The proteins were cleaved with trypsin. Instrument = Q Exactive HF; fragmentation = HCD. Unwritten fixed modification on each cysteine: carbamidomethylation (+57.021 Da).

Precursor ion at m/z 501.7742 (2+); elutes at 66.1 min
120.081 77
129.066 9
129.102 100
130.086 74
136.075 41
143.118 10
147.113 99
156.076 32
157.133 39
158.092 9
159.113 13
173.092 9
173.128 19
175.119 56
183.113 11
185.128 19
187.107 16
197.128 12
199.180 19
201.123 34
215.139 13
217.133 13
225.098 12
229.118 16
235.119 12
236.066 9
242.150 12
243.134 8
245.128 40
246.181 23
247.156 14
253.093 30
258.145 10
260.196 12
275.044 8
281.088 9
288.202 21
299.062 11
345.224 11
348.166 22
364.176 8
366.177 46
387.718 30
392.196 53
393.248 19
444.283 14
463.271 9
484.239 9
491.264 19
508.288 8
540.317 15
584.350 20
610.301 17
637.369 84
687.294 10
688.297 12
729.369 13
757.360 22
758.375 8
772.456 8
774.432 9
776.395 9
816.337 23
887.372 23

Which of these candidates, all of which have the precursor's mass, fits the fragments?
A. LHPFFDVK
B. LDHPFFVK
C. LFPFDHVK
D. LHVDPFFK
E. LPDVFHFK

Choice B (LDHPFFVK). Matched b and y ions stand at 3 for A, 11 for B, 3 for C, 1 for D and 1 for E.

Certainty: 99%
Peak labels: F immonium at 120.08; y1-H2O at 129.10; y1-NH3 at 130.09; y1 at 147.11; a2 at 201.12; b2 at 229.12; y2 at 246.18; b3-H2O at 348.17; b3 at 366.18; y6(2+) at 387.72; int(PFF) at 392.20; y3 at 393.25; int(PFFV) at 491.26; y4 at 540.32; b5 at 610.30; y5 at 637.37; a6 at 729.37; b6 at 757.36; y6 at 774.43